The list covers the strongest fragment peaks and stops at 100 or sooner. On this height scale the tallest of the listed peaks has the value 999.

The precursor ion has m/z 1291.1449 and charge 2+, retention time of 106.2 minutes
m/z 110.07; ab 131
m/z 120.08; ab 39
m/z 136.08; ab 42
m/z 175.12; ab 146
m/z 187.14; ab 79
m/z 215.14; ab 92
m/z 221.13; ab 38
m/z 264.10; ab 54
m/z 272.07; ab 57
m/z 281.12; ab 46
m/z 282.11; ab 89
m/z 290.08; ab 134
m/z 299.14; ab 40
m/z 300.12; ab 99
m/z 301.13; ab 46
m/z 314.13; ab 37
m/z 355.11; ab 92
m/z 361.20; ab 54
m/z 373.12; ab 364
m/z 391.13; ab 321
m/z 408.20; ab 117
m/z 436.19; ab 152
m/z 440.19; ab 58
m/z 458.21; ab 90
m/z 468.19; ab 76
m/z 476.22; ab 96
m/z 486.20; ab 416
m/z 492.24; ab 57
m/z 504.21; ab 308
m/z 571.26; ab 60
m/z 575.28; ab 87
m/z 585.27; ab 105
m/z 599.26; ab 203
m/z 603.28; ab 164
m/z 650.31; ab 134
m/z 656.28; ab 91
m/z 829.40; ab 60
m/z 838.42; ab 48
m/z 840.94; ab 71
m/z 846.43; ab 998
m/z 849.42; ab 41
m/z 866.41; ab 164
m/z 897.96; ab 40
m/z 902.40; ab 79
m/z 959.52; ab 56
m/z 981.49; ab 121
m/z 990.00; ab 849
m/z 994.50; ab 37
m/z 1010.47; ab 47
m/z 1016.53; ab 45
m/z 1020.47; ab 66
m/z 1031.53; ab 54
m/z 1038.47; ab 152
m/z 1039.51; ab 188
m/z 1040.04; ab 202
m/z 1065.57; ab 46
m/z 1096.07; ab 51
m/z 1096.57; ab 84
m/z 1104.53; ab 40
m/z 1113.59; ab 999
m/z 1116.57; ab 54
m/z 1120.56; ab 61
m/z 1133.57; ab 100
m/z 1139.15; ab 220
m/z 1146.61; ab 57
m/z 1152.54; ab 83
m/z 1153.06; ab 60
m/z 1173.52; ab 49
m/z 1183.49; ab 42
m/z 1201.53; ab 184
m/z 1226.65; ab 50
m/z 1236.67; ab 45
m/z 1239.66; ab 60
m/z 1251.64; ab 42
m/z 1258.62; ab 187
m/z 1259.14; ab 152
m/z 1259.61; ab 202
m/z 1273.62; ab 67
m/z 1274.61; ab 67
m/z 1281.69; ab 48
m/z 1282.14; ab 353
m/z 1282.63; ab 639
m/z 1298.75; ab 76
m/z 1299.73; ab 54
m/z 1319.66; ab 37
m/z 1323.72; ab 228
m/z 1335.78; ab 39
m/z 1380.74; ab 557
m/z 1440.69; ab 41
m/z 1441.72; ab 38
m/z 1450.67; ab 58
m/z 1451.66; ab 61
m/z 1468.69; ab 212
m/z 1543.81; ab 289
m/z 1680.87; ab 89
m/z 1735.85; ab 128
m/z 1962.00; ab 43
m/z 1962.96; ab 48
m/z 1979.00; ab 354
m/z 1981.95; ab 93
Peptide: EC(cam)TIVPSNHYGPIPGIPVGTMWR
Reliability: 90%
Modified residues: carbamidomethylation on C2
Calculated monoisotopic mass: 2580.2617 Da
Explained intensity: 73%
Observed mass: 2580.275 Da
Peak assignments: 1113.59 (y(10)), 846.43 (y(7)), 990.00 (y(18)²⁺), 1282.63 (prec-NH3²⁺), 1380.74 (y(13)), 486.20 (b(4)-H2O), 373.12 (b(3)-H2O), 1979.00 (y(18)), 1282.14 (prec-H2O²⁺), 391.13 (b(3)), 504.21 (b(4)), 1543.81 (y(14)), 1323.72 (y(12)), 1468.69 (b(13)), 599.26 (int PSNHY), 1201.53 (b(10)), 603.28 (b(5)), 436.19 (int PSNH), 1038.47 (b(9)), 175.12 (y(1)), 290.08 (b(2)), 650.31 (y(5)), 110.07 (imm. H), 1735.85 (b(16)), 981.49 (y(18)-NH3²⁺), 585.27 (b(5)-H2O), 476.22 (a(4)), 215.14 (int TI), 656.28 (int PSNHYG), 1680.87 (y(15)), 575.28 (a(5)), 1096.57 (y(20)²⁺ isotope), 187.14 (int TI-CO), 840.94 (y(15)²⁺), 1451.66 (b(13)-NH3), 829.40 (y(7)-NH3), 1450.67 (b(13)-H2O), 272.07 (b(2)-H2O), 1146.61 (y(21)²⁺), 492.24 (y(3)), 959.52 (y(8)), 361.20 (y(2)), 1096.07 (y(20)²⁺), 1010.47 (a(9)), 301.13 (int HY), 281.12 (int PSN-H2O), 1016.53 (y(9)), 136.08 (imm. Y), 1440.69 (a(13)), 897.96 (y(16)²⁺), 299.14 (int PSN)

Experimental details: The sample under study is from Homo sapiens. Sample details: material: cultured cells; method: SILAC triplex (light, medium, heavy), Q Exactive HCD DDA; mixed cell types: embryonic stem cells, embryonic stem cell-derived MSC, bone marrow-derived MSC; extract: chromatin-bound protein fraction; fraction: 8. Protease for the digest: trypsin. These are HCD spectra.